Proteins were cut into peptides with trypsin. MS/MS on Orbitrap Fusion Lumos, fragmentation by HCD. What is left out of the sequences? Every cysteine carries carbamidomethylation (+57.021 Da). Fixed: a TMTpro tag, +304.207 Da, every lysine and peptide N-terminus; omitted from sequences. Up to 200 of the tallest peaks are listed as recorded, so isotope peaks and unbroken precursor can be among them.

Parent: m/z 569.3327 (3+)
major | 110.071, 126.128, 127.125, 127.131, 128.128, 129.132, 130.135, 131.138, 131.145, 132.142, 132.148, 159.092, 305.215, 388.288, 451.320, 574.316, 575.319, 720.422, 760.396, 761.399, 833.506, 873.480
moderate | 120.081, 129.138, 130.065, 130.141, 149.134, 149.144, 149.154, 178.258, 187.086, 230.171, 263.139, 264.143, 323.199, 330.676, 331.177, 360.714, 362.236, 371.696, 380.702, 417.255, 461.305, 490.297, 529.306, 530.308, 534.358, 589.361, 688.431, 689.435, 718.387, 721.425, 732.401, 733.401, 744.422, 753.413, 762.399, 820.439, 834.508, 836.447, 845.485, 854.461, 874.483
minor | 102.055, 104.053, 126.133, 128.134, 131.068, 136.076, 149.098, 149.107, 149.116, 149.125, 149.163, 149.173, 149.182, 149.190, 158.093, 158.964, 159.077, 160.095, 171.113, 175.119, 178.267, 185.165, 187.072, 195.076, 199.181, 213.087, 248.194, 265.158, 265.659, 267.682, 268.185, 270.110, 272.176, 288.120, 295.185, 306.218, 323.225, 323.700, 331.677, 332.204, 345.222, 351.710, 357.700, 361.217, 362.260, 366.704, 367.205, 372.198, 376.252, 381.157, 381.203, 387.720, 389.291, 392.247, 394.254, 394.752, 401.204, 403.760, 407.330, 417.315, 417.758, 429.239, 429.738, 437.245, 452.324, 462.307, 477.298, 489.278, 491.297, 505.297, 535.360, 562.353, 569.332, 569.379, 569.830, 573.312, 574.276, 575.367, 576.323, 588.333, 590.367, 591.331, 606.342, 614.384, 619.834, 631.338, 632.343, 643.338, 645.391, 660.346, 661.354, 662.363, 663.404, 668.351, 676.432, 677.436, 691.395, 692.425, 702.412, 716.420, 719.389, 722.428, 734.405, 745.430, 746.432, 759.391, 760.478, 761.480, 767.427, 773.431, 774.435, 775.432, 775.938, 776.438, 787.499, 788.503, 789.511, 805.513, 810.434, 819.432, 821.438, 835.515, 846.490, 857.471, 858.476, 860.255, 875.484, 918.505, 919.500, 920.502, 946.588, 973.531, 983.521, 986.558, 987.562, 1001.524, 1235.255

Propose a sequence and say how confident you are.
RNPGGSLPHTLPR
Certainty: 0.90
Alternatives: none

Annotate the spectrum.
110.071 imm. H; 126.128 reporter ion; 126.133 reporter ion; 127.125 reporter ion; 127.131 reporter ion; 128.128 reporter ion; 128.134 reporter ion; 129.132 reporter ion; 129.138 reporter ion; 130.135 reporter ion; 130.141 reporter ion; 131.138 reporter ion; 131.145 reporter ion; 132.142 reporter ion; 132.148 reporter ion; 158.093 y1-NH3; 175.119 y1; 272.176 y2; 305.215 cleaved tag; 306.218 cleaved tag isotope; 351.710 y6-H2O++; 360.714 y6++; 361.217 y6++ isotope; 417.255 y7++; 417.758 y7++ isotope; 437.245 b6++; 489.278 y9++; 569.332 parent+++; 575.367 b2; 606.342 y5-NH3; 702.412 y6-H2O; 720.422 y6; 721.425 y6 isotope; 722.428 y6 2nd isotope; 833.506 y7; 834.508 y7 isotope; 835.515 y7 2nd isotope; 873.480 b6; 874.483 b6 isotope; 875.484 b6 2nd isotope; 986.558 b7; 987.562 b7 isotope

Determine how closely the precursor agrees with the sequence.
The error is +3.2 ppm relative to the theoretical m/z of 569.3309.